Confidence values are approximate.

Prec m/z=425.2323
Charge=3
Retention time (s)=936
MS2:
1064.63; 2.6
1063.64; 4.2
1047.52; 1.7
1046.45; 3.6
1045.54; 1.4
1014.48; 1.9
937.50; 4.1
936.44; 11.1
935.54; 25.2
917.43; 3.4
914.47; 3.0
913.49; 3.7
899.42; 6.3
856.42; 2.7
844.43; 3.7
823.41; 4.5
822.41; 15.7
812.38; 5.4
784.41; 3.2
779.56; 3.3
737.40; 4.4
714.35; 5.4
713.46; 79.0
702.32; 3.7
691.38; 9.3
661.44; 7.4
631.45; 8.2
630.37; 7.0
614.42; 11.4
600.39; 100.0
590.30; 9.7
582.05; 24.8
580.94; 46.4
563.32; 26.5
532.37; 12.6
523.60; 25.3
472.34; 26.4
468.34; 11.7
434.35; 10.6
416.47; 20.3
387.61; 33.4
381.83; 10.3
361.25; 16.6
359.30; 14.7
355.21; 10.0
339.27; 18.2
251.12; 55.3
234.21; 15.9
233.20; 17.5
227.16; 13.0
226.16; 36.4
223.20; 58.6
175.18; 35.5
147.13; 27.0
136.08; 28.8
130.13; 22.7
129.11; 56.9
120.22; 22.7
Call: IPQLMKEEASK
P(correct): 0.99
PTMs: none; Calculated mass: 1272.6748 Da; Explained intensity: 33%; Backbone bonds with an ion: 8 of 10; Source protein: E3 ubiquitin-protein ligase listerin (LTN1, O94822); Protein positions: 286-296; Species: Homo sapiens
Assigned peaks: 147.13 y1; 234.21 y2; 563.32 y5; 691.38 y6; 822.41 y7; 935.54 y8; 468.34 y8^2; 1063.64 y9; 532.37 y9^2; 355.21 y9^3; 580.94 y10^2; 387.61 y10^3; 339.27 b3; 129.11 y1-H2O; 917.43 y8-H2O; 1045.54 y9-H2O; 434.35 y4 or b4-H2O; 823.41 y7+i; 936.44 y8+i; 1064.63 y9+i

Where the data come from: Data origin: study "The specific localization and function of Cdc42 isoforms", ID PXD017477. Source species: Homo sapiens. The peptides result from digestion with trypsin. Data were collected with HCD fragmentation on Orbitrap Fusion. MS2 resolution: low (0.5 m/z tolerance).